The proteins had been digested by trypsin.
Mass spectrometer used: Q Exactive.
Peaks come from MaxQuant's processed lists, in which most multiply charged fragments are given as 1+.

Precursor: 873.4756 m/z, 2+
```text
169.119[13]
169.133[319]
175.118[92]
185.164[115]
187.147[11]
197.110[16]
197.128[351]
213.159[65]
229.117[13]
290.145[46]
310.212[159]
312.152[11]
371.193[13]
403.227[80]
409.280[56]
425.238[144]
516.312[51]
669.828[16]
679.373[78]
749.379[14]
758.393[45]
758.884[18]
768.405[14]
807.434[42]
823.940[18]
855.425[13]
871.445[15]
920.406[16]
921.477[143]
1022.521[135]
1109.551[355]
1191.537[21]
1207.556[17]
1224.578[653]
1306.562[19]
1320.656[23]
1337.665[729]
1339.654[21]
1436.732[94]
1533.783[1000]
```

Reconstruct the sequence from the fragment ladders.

A neutral mass of 1744.937 Da follows from the precursor at m/z 873.4756 with charge 2+.

y series, reading in from the C-terminus, initial value water plus a proton (19.018):
y1 175.118: +156.100 = R
y2 290.145: +115.027 = D
y3 403.227: +113.082 = L/I
y4 516.312: +113.085 = L/I
y5 679.373: +163.061 = Y
y6 807.434: +128.061 = Q
y7 921.477: +114.043 = N
y8 1022.521: +101.044 = T
y9 1109.551: +87.030 = S
y10 1224.578: +115.027 = D
y11 1337.665: +113.087 = L/I
y12 1436.732: +99.067 = V
y13 1533.783: +97.051 = P
The last y ion falls 212.16 short of MH+, which corresponds to a gap that fits L/I + V (order open)

The b series is read from the N-terminus and starts from a proton (1.007):
b2 213.159: +212.152 = a gap that fits L/I + V (order open)
b3 310.212: +97.053 = P
b4 409.280: +99.068 = V

What the steps support is [212.152]PVLDSTNQYLLDR; they leave the rest open. L stands for leucine or isoleucine, which have the same mass.

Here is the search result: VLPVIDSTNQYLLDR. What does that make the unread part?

The gap of 212.152 is VL, calculated 212.152.
Peptide mass: 1744.936 Da (calculated).

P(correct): 99%
Peak labels:
169.133 → internal-PV-CO
175.118 → y_1
185.164 → a_2
197.128 → internal-PV
213.159 → b_2
229.117 → internal-ID
290.145 → y_2
310.212 → b_3
403.227 → y_3
409.280 → b_4
425.238 → internal-PVID
516.312 → y_4
679.373 → y_5
758.393 → y_13-H2O++
758.884 → y_13-NH3++
807.434 → y_6
823.940 → y_14++
921.477 → y_7
1022.521 → y_8
1109.551 → y_9
1207.556 → y_10-NH3
1224.578 → y_10
1337.665 → y_11
1436.732 → y_12
1533.783 → y_13